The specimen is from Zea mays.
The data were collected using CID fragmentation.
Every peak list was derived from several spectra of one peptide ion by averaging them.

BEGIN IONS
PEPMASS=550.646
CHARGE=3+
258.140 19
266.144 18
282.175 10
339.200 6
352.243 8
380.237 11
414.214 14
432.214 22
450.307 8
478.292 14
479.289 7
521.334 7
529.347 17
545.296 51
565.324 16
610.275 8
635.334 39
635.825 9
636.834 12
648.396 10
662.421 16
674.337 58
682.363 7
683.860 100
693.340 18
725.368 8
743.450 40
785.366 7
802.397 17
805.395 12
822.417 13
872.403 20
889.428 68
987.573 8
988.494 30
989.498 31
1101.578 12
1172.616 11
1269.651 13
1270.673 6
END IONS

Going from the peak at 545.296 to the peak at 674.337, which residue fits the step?
The step is 129.041; glutamate (E) has residue mass 129.043 and matches it.

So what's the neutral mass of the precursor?
The calculation (m/z − 1.00728) × 3 returns 1648.916 Da.

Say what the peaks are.
mz,ion
432.214,y_3 +QER
545.296,y_4 +L
674.337,y_5 +E
802.397,y_6 +Q
889.428,y_7 +S
988.494,y_8 +V
1101.578,y_9 +I
1172.616,y_10 +A
1269.651,y_11 +P
635.334,y_11++
683.860,y_12++ +P
478.292,b_5
662.421,b_7 +AI
785.366,y_6-NH3
872.403,y_7-NH3
450.307,a_5
266.144,int PPA
282.175,int PAI
565.324,int PPAIVS
479.289,b_5 iso1
635.825,y_11++ iso1
989.498,y_8 iso1
1270.673,y_11 iso1

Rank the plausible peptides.
GLLPPAIVSQELQER
Certainty: very high, 99%

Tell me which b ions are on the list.
b5 and b7.

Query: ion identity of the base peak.
It is y_12++ at m/z 683.860: the last 12 residues (PPAIVSQELQER), charge 2+.

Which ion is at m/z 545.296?
The peak at m/z 545.296 is assigned to y_4, which represents the last 4 residues (LQER), charge 1+.

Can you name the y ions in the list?
y3, y4, y5, y6, y7, y8, y9, y10, y11 and y12.